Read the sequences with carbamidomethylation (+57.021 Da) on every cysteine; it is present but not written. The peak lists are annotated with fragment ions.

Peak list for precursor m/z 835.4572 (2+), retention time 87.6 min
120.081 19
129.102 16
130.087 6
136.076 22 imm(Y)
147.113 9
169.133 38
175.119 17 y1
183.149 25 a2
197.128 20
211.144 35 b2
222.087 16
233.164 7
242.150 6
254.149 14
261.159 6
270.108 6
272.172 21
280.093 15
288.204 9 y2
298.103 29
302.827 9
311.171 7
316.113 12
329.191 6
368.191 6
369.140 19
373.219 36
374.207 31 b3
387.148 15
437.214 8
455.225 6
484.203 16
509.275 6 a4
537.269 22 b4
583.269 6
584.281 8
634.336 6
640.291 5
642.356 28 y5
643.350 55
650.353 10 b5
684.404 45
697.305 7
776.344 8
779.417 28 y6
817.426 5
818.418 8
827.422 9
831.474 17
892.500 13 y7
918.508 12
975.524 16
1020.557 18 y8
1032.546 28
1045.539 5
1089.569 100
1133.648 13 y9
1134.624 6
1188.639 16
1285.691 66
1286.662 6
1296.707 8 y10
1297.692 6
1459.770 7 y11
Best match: [Delta:H(2)C(2)]-ALYYLQIHPQELR
Certainty: probable
Other possibilities: none
Modifications: an acetaldehyde adduct on the N-terminus
Explained intensity: 26%
Backbone bonds with an ion: 9 of 12
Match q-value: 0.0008
Protein match: DNA damage-binding protein 1 (Ddb1, Q3U1J4)
Protein positions: 515-527
Protein's organism: Mus musculus
Precursor neutral mass: 1668.900 Da
Order not shown by the fragments: A1-L2, P9-E11

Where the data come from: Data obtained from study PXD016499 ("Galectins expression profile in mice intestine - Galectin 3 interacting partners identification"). Species sampled: Mus musculus. Experimental condition: strain: C57BL/6; material: jejunum enterocytes. Enzymatic digestion was performed using trypsin. These are HCD spectra.